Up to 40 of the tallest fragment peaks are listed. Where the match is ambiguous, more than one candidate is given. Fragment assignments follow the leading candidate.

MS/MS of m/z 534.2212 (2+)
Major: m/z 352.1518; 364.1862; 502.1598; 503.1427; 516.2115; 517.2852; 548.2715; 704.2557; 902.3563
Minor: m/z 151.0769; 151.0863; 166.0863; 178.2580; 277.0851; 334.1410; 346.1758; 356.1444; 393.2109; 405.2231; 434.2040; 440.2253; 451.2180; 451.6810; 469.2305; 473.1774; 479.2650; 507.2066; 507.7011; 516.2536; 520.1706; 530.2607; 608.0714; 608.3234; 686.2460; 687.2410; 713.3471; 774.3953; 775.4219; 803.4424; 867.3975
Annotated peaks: 166.09 y1+; 277.09 EM(+15.99) internal; 346.18 y3-H2O+; 364.19 y3+; 451.22 y4+; 502.16 b4-H2O+; 503.14 b4-NH3+; 520.17 b4+; 530.26 y5-H2O+; 548.27 y5+; 686.25 b6-H2O+; 704.26 b6+; 902.36 b8+
Shortlist:
1) QDEM(+15.99)PSPTF (almost certain)
Mods: oxidation on M4 | Precursor error: +0.1 ppm | Intensity explained: 58% | Bond coverage: 4 of 8 | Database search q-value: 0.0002 | Protein: Apolipoprotein C-II (APOC2, P02655) | Protein's organism: Homo sapiens

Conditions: Taxonomy: Homo sapiens. The sample: material: brain tumor tissue; clinical group: medulloblastoma; extract: HLA class I immunoprecipitation (W6/32). No protease was added before measurement. The peptide ions were fragmented by CID; the mass spectrometer was Orbitrap Fusion Lumos.